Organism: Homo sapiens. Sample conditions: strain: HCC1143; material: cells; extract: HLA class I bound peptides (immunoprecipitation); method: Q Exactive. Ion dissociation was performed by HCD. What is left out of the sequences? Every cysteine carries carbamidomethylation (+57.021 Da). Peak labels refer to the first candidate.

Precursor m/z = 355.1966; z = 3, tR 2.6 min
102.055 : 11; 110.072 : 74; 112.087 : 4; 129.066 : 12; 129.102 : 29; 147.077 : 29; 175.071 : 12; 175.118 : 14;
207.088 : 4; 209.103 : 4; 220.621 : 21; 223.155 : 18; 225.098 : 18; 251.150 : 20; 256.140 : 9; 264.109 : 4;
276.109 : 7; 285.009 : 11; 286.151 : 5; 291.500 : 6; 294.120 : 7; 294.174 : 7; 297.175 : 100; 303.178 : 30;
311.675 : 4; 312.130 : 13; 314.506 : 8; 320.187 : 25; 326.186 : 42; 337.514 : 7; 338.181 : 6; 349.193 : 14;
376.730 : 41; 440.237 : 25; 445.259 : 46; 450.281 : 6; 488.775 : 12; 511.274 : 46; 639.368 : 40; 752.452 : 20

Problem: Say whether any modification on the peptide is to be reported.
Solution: Modifications to report: none.

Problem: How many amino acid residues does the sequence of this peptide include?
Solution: Number of residues: 9.

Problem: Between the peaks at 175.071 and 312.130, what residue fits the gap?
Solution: Subtraction gives 137.059, which matches the residue mass of histidine (H) (137.059).

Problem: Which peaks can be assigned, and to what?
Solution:
| m/z | ion |
|---|---|
| 175.118 | y1 +R |
| 303.178 | y2 +Q |
| 440.237 | y3 +H |
| 220.621 | y3++ |
| 511.274 | y4 +A |
| 256.140 | y4++ |
| 639.368 | y5 +K |
| 320.187 | y5++ |
| 752.452 | y6 +L |
| 376.730 | y6++ |
| 445.259 | y7++ +H |
| 297.175 | y7+++ |
| 488.775 | y8++ +S |
| 326.186 | y8+++ |
| 175.071 | b2 +SS |
| 312.130 | b3 +H |
| 286.151 | y2-NH3 |
| 311.675 | y5-NH3++ |
| 294.120 | b3-H2O |
| 147.077 | a2 |
| 349.193 | precursor-H2O+++ |
| 207.088 | int SH-H2O |
| 209.103 | int AH |
| 223.155 | int HL-CO |
| 225.098 | int SH |
| 251.150 | int HL |
| 338.181 | int SHL |
| 450.281 | int HLKA |
| 110.072 | H immonium |
| 112.087 | R-NH3 immonium |

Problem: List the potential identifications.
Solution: {"SSHLKAHQR": "very high, 99%"}